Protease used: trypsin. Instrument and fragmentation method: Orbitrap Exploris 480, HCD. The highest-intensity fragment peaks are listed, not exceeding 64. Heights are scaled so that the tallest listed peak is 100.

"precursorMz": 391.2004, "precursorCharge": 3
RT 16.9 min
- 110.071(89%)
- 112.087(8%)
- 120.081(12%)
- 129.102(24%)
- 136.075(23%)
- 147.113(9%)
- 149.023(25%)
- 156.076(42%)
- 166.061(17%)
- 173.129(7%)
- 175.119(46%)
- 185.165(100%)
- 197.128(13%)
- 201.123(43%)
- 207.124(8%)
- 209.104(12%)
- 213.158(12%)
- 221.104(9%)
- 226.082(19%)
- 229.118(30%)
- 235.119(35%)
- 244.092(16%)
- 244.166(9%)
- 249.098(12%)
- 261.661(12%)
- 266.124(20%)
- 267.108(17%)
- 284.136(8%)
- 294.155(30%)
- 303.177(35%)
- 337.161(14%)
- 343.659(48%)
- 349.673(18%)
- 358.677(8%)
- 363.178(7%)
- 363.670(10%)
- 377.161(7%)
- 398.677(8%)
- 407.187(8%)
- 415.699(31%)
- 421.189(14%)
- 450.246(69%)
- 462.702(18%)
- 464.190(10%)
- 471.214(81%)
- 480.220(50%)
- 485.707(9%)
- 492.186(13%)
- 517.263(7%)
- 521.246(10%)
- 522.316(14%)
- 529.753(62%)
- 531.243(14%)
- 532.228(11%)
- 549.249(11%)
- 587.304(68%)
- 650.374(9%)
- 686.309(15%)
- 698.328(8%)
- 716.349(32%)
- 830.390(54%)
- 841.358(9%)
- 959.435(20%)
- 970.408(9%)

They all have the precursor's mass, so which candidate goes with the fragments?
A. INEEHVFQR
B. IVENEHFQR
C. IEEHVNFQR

Answer: B

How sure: 0.99
Peaks accounted for:
m/z 185.17: a(2)
m/z 110.07: Imm-H
m/z 471.21: y(7)-H2O²⁺
m/z 450.25: y(3)
m/z 587.30: y(4)
m/z 529.75: y(8)²⁺
m/z 830.39: y(6)
m/z 480.22: y(7)²⁺
m/z 175.12: y(1)
m/z 201.12: int(VE-CO)
m/z 303.18: y(2)
m/z 716.35: y(5)
m/z 415.70: y(6)²⁺
m/z 229.12: int(VE)
m/z 294.16: y(4)²⁺
m/z 959.44: y(7)
m/z 226.08: int(EN-H2O)
m/z 349.67: y(5)-H2O²⁺
m/z 267.11: int(EH)
m/z 244.09: int(EN)
m/z 213.16: b(2)
m/z 249.10: int(EH-H2O)
m/z 120.08: Imm-F
m/z 521.25: y(8)-NH3²⁺
m/z 112.09: Imm-R-NH3
m/z 358.68: y(5)²⁺
m/z 407.19: y(6)-NH3²⁺